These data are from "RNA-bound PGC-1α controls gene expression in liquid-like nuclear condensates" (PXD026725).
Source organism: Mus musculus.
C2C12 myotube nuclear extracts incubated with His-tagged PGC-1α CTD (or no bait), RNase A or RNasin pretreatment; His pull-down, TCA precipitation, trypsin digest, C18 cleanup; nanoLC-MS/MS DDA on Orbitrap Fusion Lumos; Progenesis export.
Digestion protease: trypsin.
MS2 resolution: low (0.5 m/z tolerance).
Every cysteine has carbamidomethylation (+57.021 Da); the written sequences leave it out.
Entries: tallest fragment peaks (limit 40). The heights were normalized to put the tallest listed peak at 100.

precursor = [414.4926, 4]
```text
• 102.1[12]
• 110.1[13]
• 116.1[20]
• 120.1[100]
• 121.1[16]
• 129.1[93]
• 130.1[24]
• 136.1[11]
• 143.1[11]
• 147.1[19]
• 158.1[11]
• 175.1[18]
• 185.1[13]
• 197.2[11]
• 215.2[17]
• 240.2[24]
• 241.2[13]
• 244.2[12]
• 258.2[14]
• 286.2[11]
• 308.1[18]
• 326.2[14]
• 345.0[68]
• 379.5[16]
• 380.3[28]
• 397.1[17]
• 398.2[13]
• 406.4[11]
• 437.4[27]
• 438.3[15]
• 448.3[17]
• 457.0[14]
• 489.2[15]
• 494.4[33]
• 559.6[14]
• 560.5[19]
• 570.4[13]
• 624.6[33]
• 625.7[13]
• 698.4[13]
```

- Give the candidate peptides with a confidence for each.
  STEQILATLKGHTKK (very strong)

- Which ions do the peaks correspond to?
  110.1 = imm(H); 129.1 = y1-18; 147.1 = y1; 258.2 = y2-17; 406.4 = y7^2; 457.0 = y8^2; 570.4 = y5; 698.4 = y6